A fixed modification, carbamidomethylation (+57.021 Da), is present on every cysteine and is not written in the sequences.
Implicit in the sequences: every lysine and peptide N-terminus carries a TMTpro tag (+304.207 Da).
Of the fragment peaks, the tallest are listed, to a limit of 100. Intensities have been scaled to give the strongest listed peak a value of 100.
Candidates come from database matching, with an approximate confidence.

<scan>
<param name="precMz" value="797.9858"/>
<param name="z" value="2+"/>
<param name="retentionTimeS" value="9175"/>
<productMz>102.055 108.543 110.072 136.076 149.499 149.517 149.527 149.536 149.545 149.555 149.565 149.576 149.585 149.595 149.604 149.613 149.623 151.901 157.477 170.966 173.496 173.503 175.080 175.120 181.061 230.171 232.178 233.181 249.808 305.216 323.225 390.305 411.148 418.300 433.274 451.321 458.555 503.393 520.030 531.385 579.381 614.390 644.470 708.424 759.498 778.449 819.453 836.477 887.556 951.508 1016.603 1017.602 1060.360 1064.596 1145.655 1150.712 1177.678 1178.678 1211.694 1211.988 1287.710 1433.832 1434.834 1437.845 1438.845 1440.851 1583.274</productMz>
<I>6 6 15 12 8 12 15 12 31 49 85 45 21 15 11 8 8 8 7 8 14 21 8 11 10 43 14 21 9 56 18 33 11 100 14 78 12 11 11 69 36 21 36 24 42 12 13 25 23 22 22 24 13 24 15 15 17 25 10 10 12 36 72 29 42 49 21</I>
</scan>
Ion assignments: 451.321 y1 +K | 579.381 y2 +Q | 708.424 y3 +E | 836.477 y4 +Q | 951.508 y5 +D | 1064.596 y6 +L | 1177.678 y7 +L | 418.300 b1 +L | 531.385 b2 +L | 644.470 b3 +L | 759.498 b4 +D | 887.556 b5 +Q | 1016.603 b6 +E | 819.453 y4-NH3 | 390.305 a1 | 503.393 a2 | 102.055 Imm-E | 305.216 intact tag | 1017.602 b6 iso1 | 1178.678 y7 iso1
ID: LLLDQEQK
Probability: 0.99
Modified residues: only the fixed ones
Precursor error: -1.0 ppm
Intensity explained: 42%
Backbone bonds with an ion: 7 of 7
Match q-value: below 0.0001
Source protein: DnaJ homolog subfamily C member 8 (Dnajc8, Q6NZB0)
Residues: 109-116
Observed mass: 1593.957 Da
Order not shown by the fragments: none

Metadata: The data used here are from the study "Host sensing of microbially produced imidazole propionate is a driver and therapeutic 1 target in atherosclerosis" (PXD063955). Taxonomy: Mus musculus. Protease used: trypsin. Precursors were fragmented using HCD; instrument: Orbitrap Fusion.